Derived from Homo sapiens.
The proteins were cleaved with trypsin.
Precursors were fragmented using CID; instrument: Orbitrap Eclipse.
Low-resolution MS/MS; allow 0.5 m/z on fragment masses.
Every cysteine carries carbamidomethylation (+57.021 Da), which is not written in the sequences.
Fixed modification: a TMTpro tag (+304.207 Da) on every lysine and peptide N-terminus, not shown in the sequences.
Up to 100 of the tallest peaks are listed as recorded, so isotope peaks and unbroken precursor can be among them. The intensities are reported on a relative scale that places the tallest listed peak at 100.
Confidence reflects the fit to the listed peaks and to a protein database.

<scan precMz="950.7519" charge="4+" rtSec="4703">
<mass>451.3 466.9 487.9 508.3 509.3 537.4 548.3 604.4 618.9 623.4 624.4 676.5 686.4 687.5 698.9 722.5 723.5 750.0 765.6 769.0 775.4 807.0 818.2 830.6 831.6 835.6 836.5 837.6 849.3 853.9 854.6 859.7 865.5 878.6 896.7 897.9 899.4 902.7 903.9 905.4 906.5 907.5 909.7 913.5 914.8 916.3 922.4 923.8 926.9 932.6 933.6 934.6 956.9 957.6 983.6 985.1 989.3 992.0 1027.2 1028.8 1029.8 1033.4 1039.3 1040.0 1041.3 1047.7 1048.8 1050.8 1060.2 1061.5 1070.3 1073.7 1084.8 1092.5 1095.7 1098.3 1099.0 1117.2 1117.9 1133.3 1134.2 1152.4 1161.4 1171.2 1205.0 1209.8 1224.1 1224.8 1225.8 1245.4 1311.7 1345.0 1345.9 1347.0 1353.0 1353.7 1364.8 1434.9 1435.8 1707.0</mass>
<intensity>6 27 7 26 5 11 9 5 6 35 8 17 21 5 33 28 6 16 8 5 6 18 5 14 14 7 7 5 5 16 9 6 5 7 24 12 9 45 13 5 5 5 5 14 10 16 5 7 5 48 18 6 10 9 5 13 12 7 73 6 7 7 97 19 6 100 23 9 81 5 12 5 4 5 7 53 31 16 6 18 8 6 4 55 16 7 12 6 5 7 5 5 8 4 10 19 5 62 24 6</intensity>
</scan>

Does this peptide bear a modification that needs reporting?
No, nothing to report.

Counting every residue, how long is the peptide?
25 amino acid residues.

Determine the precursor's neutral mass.
Multiplying (m/z − 1.00728) by 4 gives a neutral mass of 3798.978 Da.

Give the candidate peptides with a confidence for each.
GTHMENVYDFYKPNLASEYPIVDGK
Certainty: 0.99

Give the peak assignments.
1047.7,b12^2+
1060.2,b22^3+
1027.2,b21^3+
1434.9,b19^2+
1098.3,b23^3+
932.6,y6
902.7,b18^3+
623.4,y3
698.9,b12^3+
722.5,y4
466.9,y6^2+
508.3,y2
807.0,b15^3+
933.6,y6 13C
676.5,b9^2+
750.0,b10^2+
830.6,b16^3+
989.3,b20^3+
1070.3,y14^2+
537.4,b7^2+
956.9,b19^3+
1353.0,b18^2+
548.3,y7^2+
624.4,y3 13C
1245.4,b16^2+
1095.7,y7
1209.8,b15^2+
835.6,y5
487.9,b6^2+
451.3,y1
618.9,b8^2+
1707.0,y13
723.5,y4 13C
1311.7,y9
1073.7,b7
509.3,y2 13C

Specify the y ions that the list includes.
y1, y2, y3, y4, y5, y6, y7, y9, y13 and y14.

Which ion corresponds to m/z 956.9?
Assignment for m/z 956.9: b19^3+, i.e. the first 19 residues (GTHMENVYDFYKPNLASEY), charge 3+.